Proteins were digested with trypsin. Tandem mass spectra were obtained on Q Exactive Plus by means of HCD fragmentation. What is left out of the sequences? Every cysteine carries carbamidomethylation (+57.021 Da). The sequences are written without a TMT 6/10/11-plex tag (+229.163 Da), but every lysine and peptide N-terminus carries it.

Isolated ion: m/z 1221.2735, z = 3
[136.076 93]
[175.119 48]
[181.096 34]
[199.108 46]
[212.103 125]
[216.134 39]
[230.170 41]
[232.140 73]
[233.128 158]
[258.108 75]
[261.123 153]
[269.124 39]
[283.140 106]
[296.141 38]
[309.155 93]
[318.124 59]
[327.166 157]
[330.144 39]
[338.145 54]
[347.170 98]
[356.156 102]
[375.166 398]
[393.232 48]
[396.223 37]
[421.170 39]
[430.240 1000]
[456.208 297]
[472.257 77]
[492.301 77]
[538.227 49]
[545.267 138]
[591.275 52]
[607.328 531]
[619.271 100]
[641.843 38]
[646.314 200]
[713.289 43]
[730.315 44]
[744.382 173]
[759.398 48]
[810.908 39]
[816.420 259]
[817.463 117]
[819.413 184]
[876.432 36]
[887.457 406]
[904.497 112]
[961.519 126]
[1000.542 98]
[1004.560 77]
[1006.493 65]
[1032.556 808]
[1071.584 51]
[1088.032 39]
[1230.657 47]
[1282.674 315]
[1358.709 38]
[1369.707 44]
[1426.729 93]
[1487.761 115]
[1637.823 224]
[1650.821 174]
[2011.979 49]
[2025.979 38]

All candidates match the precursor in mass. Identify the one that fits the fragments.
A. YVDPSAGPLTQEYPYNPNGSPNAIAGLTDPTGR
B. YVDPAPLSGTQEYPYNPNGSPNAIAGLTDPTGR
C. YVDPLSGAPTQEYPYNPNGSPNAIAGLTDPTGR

Candidate C, YVDPLSGAPTQEYPYNPNGSPNAIAGLTDPTGR.

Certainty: 0.99
Matched peaks: 430.240 y4+ | 1032.556 b8+ | 607.328 b3+ | 887.457 y9+ | 375.166 int(PYN) | 1282.674 y13+ | 456.208 int(PTQE) | 816.420 y8+ | 1637.823 y17+ | 646.314 y6+ | 819.413 y17++ | 1650.821 b13+ | 233.128 int(YP-CO) | 327.166 int(PTQ) | 261.123 int(YP) | 545.267 y5+ | 961.519 b7+ | 212.103 int(NP) | 817.463 b5+ | 1487.761 b12+ | 904.497 b6+ | 283.140 int(PNA) | 356.156 int(PNGS) | 619.271 int(PTQEY) | 1000.542 y10+ | 136.076 imm(Y) | 309.155 int(PTQ-H2O) | 1426.729 y15+ | 492.301 b2+ | 1004.560 a8+ | 258.108 int(QE) | 232.140 y2+ | 1006.493 y20++ | 1071.584 y11+ | 2011.979 y20+ | 538.227 int(YPYN) | 393.232 b1+ | 759.398 y7+ | 175.119 y1+ | 1230.657 b10+ | 199.108 int(PT) | 1369.707 y14+ | 230.170 cleaved tag | 421.170 int(QEY) | 810.908 y17-NH3++ | 269.124 int(PNG) | 1088.032 y21++ | 1358.709 b11+ | 641.843 y13++ | 396.223 int(PNAI) | 876.432 y18++ | 181.096 int(PT-H2O)